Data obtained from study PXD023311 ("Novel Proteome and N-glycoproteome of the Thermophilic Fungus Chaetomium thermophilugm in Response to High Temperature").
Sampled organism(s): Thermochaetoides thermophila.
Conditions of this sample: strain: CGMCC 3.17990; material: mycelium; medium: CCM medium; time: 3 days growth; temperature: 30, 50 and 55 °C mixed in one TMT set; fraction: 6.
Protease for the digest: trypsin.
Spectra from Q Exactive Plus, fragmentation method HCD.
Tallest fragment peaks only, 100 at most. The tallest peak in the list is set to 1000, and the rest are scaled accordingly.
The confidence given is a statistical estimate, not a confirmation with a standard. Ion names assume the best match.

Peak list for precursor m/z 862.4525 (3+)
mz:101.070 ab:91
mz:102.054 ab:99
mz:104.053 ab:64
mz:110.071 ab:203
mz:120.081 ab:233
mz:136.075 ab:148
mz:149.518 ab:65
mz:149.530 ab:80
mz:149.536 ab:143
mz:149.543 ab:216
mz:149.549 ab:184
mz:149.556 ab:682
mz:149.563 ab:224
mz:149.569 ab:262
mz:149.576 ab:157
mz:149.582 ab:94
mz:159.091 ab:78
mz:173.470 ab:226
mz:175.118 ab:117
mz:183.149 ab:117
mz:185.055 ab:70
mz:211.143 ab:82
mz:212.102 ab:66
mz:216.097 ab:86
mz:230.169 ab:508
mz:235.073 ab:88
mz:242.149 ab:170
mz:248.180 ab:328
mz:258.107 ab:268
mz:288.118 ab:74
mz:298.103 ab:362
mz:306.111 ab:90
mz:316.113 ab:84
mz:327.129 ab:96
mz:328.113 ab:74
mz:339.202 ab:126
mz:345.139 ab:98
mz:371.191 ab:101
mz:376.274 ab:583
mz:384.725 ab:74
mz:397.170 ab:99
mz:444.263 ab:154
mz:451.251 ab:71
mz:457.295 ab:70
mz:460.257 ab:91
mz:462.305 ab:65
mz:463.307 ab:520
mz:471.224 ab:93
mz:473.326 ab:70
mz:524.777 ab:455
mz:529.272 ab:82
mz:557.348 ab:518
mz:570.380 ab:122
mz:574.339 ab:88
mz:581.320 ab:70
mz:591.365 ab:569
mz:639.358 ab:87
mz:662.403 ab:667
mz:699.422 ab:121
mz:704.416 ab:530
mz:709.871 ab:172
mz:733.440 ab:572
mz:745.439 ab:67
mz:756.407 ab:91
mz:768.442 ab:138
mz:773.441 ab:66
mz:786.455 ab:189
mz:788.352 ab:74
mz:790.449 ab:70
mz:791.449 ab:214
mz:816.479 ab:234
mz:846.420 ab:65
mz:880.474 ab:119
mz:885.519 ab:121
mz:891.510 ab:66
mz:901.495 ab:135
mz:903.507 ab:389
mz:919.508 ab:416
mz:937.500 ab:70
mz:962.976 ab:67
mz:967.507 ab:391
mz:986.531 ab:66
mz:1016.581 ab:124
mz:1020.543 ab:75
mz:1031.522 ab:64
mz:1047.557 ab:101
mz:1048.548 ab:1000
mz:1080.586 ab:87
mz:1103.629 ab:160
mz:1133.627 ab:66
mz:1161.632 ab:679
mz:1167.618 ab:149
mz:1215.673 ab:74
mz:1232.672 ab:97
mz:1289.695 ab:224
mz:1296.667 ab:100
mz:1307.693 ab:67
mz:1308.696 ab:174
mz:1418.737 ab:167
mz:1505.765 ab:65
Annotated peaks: y1 = 376.27; y2 = 463.31; y3 = 591.37; y4 = 662.40; y5 = 733.44; y6 = 880.47; y7 = 967.51; y8 = 1080.59; y9 = 1167.62; y10 = 1296.67; b2 = 444.26; b3 = 557.35; b4 = 704.42; b5 = 791.45; b6 = 919.51; b7 = 1048.55; b8 = 1161.63; b9 = 1289.70; b10 = 1418.74; b11 = 1505.77; y3-NH3 = 574.34; y6-CH4SO = 816.48; y7-CH4SO = 903.51; y9-CH4SO = 1103.63; y10-CH4SO = 1232.67; b5-H2O = 773.44; b6-H2O = 901.50; b7-NH3 = 1031.52; a6 = 891.51; int SQ = 216.10; int SM(ox) = 235.07; int LQ = 242.15; int QE = 258.11; int SM(ox)A = 306.11; int SQE-H2O = 327.13; int SQE = 345.14; int QEL = 371.19; imm Q = 101.07; imm E = 102.05; imm M = 104.05; imm F = 120.08; tag ion = 230.17
Top hit: (tmt)-DVIFSQELQESLSM(ox)AAQSK(tmt)
Estimated probability: 0.99
Modifications: a TMT 6/10/11-plex tag on the N-terminus, oxidation on M14 and a TMT 6/10/11-plex tag on K19
Formula: C106[13C]8H187N25[15N]2O38S
Calculated mass: 2584.3460 Da
Share of listed intensity explained: 59%
Order not fixed by the main ion series: D1-V2